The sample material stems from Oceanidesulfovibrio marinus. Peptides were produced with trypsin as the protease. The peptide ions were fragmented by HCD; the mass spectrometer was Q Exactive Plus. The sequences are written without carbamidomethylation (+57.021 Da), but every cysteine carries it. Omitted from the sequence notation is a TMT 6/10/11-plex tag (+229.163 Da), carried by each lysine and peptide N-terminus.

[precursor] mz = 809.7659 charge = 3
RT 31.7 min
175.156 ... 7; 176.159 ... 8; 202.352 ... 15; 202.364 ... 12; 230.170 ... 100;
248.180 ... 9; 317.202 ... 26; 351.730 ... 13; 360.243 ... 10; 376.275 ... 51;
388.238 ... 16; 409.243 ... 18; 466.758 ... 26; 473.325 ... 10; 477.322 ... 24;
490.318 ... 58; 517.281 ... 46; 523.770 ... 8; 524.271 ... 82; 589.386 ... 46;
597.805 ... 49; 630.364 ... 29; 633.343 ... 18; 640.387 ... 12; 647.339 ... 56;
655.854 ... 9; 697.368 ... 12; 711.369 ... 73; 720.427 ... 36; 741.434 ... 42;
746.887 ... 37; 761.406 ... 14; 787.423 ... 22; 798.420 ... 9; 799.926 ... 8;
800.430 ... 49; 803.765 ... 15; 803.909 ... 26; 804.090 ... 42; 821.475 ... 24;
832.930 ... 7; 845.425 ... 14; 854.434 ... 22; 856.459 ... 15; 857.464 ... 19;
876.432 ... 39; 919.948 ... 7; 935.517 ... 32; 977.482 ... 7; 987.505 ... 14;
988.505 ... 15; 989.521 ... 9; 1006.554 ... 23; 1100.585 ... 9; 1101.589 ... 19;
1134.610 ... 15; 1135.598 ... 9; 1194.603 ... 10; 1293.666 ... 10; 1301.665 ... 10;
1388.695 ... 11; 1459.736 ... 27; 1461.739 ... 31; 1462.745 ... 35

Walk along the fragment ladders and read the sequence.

The precursor m/z of 809.7659 at charge 3+ translates to a neutral mass of 2426.276 Da.

y series, read from the C-terminus, beginning at water plus a proton (19.018):
y1 376.275: +357.257 = K(+229.16)
y2 490.318: +114.043 = N
y3 589.386: +99.068 = V
y4 720.427: +131.041 = M
y5 821.475: +101.048 = T
y6 935.517: +114.042 = N
y7 1006.554: +71.037 = A
y8 1134.610: +128.056 = Q
MH+ exceeds the last y ion by 1292.67, corresponding to a gap of unknown composition

The b series is read from the N-terminus and starts from a proton (1.007):
b(n) 1194.603: +1193.596 = a gap of unknown composition
b(n) 1293.666: +99.063 = V

Result: [gap 1193.596]VQANTMVNK, incomplete where a mass is shown.

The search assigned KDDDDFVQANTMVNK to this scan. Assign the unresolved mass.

Gap 1193.596 -> (tmt)-K(tmt)DDDDF (1193.597)
Its calculated mass is 2426.272 Da, and the precursor gives 2426.276.

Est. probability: 0.99
Peak identities:
| m/z | ion |
|---|---|
| 376.275 | y1 |
| 490.318 | y2 |
| 589.386 | y3 |
| 720.427 | y4 |
| 821.475 | y5 |
| 935.517 | y6 |
| 1006.554 | y7 |
| 1134.610 | y8 |
| 351.730 | b2++ |
| 409.243 | b3++ |
| 466.758 | b4++ |
| 524.271 | b5++ |
| 1194.603 | b6 |
| 597.805 | b6++ |
| 1293.666 | b7 |
| 647.339 | b7++ |
| 711.369 | b8++ |
| 746.887 | b9++ |
| 803.909 | b10++ |
| 854.434 | b11++ |
| 919.948 | b12++ |
| 989.521 | y7-NH3 |
| 845.425 | b11-H2O++ |
| 803.765 | p-H2O+++ |
| 804.090 | p-NH3+++ |
| 230.170 | tag ion |